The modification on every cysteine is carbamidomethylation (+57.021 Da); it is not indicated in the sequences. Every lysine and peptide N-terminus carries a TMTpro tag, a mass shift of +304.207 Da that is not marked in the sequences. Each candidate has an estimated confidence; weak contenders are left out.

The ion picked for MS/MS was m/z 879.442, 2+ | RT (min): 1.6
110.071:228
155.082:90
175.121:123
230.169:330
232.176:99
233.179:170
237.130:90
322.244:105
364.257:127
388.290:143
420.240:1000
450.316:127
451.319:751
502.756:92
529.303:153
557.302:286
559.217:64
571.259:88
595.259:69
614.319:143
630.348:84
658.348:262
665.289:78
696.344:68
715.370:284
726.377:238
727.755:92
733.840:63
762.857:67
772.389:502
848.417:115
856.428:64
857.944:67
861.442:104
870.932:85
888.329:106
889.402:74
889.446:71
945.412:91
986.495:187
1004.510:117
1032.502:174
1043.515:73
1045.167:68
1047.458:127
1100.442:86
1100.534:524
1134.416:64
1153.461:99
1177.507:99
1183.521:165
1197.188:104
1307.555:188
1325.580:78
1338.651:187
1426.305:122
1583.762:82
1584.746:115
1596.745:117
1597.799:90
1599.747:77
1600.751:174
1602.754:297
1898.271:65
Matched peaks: 451.32: y1 | 726.38: y3 | 889.45: y4 | 986.50: y5 | 1043.52: y6 | 1100.53: y7 | 1338.65: y9 | 420.24: b1 | 557.30: b2 | 658.35: b3 | 715.37: b4 | 772.39: b5 | 1032.50: b7 | 1307.56: b9 | 529.30: a2 | 630.35: a3 | 1004.51: a7 | 870.93: precursor-NH3^2 | 155.08: int GP | 110.07: immonium H
Suggested sequence: DHTGGPYCDK
Chance of being right: 0.99
Competing matches: nothing close
Molecular formula: C63[13C]14H118N16[15N]4O24S | Monoisotopic mass: 1756.8700 Da | Backbone bonds with an ion: 8 of 9 | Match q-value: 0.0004 | From protein: Laminin subunit alpha-2 (LAMA2, P24043) | Residues: 778-787 | Taxon: Homo sapiens | Neutral mass: 1756.869 Da

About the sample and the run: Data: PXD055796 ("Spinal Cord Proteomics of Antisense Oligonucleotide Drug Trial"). The analysed material came from Homo sapiens. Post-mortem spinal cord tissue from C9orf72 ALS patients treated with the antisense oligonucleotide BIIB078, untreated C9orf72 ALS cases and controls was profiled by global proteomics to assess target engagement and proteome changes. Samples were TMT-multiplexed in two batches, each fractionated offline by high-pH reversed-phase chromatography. Conditions of this sample: run type: fraction series; material: spinal cord tissue; extract: high-pH reversed-phase peptide fraction; fraction: 57. Enzymatic digestion was performed using trypsin. These are HCD spectra acquired on Orbitrap Astral.